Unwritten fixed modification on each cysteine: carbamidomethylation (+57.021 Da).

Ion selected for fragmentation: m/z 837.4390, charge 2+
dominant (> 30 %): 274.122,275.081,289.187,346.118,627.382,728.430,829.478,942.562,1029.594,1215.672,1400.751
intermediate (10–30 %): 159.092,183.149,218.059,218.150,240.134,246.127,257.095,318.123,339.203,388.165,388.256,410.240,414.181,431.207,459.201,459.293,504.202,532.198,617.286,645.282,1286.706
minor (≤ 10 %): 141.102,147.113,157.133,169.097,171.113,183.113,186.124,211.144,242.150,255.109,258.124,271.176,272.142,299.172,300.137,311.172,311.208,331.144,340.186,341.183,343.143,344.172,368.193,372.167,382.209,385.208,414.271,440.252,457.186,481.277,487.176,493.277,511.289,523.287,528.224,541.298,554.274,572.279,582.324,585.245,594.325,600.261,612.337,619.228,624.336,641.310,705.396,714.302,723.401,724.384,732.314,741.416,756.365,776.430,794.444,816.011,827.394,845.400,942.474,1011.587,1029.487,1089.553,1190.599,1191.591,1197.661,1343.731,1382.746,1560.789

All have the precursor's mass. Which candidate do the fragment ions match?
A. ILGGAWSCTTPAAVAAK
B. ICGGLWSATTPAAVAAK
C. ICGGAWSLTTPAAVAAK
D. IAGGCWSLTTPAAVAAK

Option C. Match counts for b and y ions: 10 for A, 16 for B, 22 for C and 18 for D.

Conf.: confident
Marked peaks:
* 141.102 = internal PA-CO
* 147.113 = y1
* 159.092 = immonium W
* 169.097 = internal PA
* 171.113 = internal AV
* 218.059 = internal CG
* 218.150 = y2
* 240.134 = internal PAA
* 242.150 = internal AAV
* 246.127 = a2
* 258.124 = internal AW
* 271.176 = y3-H2O
* 274.122 = b2
* 275.081 = internal CGG
* 289.187 = y3
* 331.144 = b3
* 339.203 = internal PAAV
* 341.183 = internal TPAA
* 346.118 = internal CGGA
* 372.167 = internal GGAW
* 388.165 = b4
* 388.256 = y4
* 410.240 = internal PAAVA
* 431.207 = a5
* 459.201 = b5
* 459.293 = y5
* 481.277 = internal PAAVAA
* 617.286 = a6
* 627.382 = y7
* 645.282 = b6
* 714.302 = b7-H2O
* 728.430 = y8
* 732.314 = b7
* 827.394 = b8-H2O
* 829.478 = y9
* 845.400 = b8
* 942.562 = y10
* 1011.587 = y11-H2O
* 1029.487 = b10-H2O
* 1029.594 = y11
* 1197.661 = y12-H2O
* 1215.672 = y12
* 1286.706 = y13
* 1343.731 = y14
* 1382.746 = y15-H2O
* 1400.751 = y15
* 1560.789 = y16